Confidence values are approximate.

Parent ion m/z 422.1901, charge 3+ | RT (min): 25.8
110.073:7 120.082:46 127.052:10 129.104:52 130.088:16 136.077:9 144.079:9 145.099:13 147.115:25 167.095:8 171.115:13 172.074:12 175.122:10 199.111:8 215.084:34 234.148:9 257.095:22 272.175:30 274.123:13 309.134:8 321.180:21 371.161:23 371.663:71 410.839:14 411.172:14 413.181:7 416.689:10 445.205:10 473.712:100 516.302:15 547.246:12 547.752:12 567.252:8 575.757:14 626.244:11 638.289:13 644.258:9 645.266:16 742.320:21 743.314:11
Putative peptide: NGFGGH(+57.02)AMDSSK - medium
Fragment assignments:
ion	m/z
y1	147.115
y2	234.148
y3	321.180
y5	567.252
y6	638.289
y7++	416.689
y8++	445.205
y9++	473.712
y10++	547.246
y11++	575.757
b2	172.074
y1-H2O	129.104
y1-NH3	130.088
a2	144.079
int(GGH(+57.02))	309.134
immonium H	110.073
immonium F	120.082
y10++ 13C	547.752

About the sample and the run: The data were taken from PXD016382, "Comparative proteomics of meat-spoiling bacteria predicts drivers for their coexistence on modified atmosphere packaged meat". Cells lysed in 8 M urea by bead beating, reduced (DTT), alkylated (chloroacetamide), trypsin digested, desalted; nanoLC C18 50 min gradient on Q Exactive HF-X, DDA, HCD, positive mode, label-free quantification. Cleaved with trypsin. Tandem mass spectra were obtained on Q Exactive HF-X by means of HCD fragmentation.